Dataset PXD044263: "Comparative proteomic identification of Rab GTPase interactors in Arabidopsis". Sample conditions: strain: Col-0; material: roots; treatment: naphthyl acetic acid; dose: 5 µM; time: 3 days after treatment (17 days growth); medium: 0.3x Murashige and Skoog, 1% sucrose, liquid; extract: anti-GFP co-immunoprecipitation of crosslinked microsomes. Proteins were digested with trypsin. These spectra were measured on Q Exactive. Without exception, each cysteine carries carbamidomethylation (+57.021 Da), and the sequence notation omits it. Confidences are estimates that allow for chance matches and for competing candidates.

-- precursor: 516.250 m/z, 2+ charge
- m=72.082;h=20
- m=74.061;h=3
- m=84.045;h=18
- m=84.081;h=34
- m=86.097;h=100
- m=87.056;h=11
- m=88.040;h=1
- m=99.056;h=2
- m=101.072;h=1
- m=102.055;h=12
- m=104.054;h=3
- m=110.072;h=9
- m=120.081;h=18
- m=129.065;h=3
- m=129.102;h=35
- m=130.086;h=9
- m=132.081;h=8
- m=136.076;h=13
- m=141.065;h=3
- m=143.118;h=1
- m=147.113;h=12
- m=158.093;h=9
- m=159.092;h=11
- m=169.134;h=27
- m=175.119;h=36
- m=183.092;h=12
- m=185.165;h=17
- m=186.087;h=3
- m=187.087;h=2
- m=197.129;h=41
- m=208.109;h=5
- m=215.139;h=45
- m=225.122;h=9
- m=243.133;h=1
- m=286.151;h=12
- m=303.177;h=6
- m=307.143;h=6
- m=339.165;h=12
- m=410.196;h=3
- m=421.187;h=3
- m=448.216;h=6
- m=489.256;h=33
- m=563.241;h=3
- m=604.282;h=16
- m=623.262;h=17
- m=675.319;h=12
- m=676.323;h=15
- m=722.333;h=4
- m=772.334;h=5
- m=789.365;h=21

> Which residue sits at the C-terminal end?
Residue: arginine (R).

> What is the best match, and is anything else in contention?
{"ELNADWQR": "99%"}

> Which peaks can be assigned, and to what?
imm E-H2O (84.05), imm L/I (86.10), imm N (87.06), imm D (88.04), imm Q (101.07), a1 (102.06), y1-NH3 (158.09), imm W (159.09), y1 (175.12), int. NA (186.09), a2 (215.14), b2-H2O (225.12), b2 (243.13), y2-NH3 (286.15), y2 (303.18), b3-H2O (339.17), y3 (489.26), y4 (604.28), y5 (675.32), y6-NH3 (772.33), y6 (789.37)

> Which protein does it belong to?
Protein SHOOT GRAVITROPISM 6 (SGR6, F4IP13), residues 107 to 114; it is shared, with other genes numbering 2.

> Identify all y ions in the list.
y1, y2, y3, y4, y5 and y6.

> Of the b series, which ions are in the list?
b2.